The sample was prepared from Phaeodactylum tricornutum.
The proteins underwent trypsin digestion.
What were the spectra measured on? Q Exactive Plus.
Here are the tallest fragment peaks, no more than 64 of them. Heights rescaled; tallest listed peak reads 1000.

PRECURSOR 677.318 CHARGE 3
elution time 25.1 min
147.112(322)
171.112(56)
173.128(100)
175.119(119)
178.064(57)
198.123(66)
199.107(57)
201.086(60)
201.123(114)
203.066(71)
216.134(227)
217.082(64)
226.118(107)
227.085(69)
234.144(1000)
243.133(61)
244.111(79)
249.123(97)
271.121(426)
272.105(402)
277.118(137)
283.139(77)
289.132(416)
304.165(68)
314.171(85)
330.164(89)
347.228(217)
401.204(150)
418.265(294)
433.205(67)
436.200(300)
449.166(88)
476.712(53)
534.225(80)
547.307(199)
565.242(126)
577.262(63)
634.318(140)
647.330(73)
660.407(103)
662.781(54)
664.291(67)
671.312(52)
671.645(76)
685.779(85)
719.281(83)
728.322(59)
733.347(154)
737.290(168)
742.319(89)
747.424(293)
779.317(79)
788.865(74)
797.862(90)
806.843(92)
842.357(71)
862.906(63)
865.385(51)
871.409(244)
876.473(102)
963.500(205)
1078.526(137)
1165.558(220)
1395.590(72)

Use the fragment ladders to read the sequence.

Neutral mass 2028.932 Da (precursor m/z 677.318, 3+).

y fragments, read from the C-terminus, starting with one water and one proton (19.018):
y1 147.112: +128.094 = K
y2 234.144: +87.032 = S
y3 347.228: +113.084 = L/I
y4 418.265: +71.037 = A
y5 547.307: +129.042 = E
y7 747.424: +200.117 = tentatively L/I + S, or T + V, order unknown
y8 876.473: +129.049 = E
y9 963.500: +87.027 = S
y10 1078.526: +115.026 = D
y11 1165.558: +87.032 = S
From the final y ion to the full peptide (MH+): 864.38 = a gap of unknown composition

In the b series, reading runs from the N-terminus and begins at a proton (1.007):
b2 289.132: +288.125 = tentatively C(+57.02) + K, order unknown
b3 436.200: +147.068 = F
b4 565.242: +129.042 = E
b6 737.290: +172.048 = tentatively D + G, order unknown
b7 865.385: +128.095 = K

These steps get as far as (288.125 Da)FE(172.048 Da)KSDSE(200.117 Da)EALSK, leaving the gaps open. I and L are not distinguished.

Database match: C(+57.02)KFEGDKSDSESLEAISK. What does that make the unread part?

288.125 Da is C(+57.02)K, whose residues add up to 288.126.
172.048 Da is GD, whose residues add up to 172.048.
200.117 Da is SL, whose residues add up to 200.116.
Calculated mass 2028.931 Da; observed 2028.932 Da.

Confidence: secure, 99%
Peak identities: 147.112 [y1], 201.086 [internal-EA], 201.123 [y4-NH3²⁺], 203.066 [internal-SD], 216.134 [y2-H2O], 217.082 [internal-SE], 234.144 [y2], 243.133 [internal-LE], 249.123 [internal-FE-CO], 271.121 [b2-H2O], 272.105 [b2-NH3], 277.118 [internal-FE], 289.132 [b2], 314.171 [internal-LEA], 330.164 [internal-ESL], 347.228 [y3], 401.204 [internal-SLEA], 418.265 [y4], 436.200 [b3], 449.166 [internal-FEGD], 476.712 [b8²⁺], 534.225 [b9²⁺], 547.307 [y5], 565.242 [b4], 647.330 [y12²⁺], 671.312 [parent-H2O³⁺], 671.645 [parent-NH3³⁺], 685.779 [b12²⁺], 719.281 [b6-H2O], 733.347 [y14²⁺], 737.290 [b6], 742.319 [b13²⁺], 747.424 [y7], 788.865 [y15-H2O²⁺], 806.843 [b14²⁺], 842.357 [b15²⁺], 865.385 [b7], 871.409 [y16²⁺], 876.473 [y8], 963.500 [y9], 1078.526 [y10], 1165.558 [y11]